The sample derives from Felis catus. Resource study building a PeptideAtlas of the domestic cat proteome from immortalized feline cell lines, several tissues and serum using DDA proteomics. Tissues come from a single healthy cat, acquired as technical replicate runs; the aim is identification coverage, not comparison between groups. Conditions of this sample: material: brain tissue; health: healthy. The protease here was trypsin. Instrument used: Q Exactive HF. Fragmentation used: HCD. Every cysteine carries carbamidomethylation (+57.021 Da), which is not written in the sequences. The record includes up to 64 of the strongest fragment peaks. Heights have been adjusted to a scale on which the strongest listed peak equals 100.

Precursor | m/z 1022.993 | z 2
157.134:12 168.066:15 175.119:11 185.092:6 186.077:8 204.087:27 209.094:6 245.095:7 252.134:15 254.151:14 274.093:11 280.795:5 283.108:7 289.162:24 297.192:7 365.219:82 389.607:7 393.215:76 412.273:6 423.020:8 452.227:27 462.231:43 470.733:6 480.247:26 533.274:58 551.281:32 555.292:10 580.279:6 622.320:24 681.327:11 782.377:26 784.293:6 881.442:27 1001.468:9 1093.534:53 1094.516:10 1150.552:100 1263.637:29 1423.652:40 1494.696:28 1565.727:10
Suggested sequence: (-17.03)-QPALSAACLGPDVTTQYGGR (confidence 99%)
Mods: cyclisation to pyroglutamate on the N-terminus
Elemental formula: C87H137N25O30S
Calculated monoisotopic mass: 2043.9684 Da
Bonds covered: 15 of 19
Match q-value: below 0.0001
Source protein: Acylamino-acid-releasing enzyme (RNF123, A0ABI7ZM50)
Position in protein: 48-67
Neutral mass: 2043.971 Da
Stretches of unproven order: Q1-P2, A3-L4, P11-D12
Explained peaks:
| m/z | ion |
|---|---|
| 1150.552 | y11 |
| 365.219 | a4 |
| 393.215 | b4 |
| 533.274 | b6-H2O |
| 1093.534 | y10 |
| 462.231 | b5-H2O |
| 1423.652 | y13 |
| 551.281 | b6 |
| 1263.637 | y12 |
| 1494.696 | y14 |
| 452.227 | y4 |
| 881.442 | y8 |
| 782.377 | y7 |
| 480.247 | b5 |
| 622.320 | b7 |
| 289.162 | y3 |
| 252.134 | a3 |
| 175.119 | y1 |
| 681.327 | y6 |
| 1565.727 | y15 |
| 580.279 | y5 |
| 209.094 | b2 |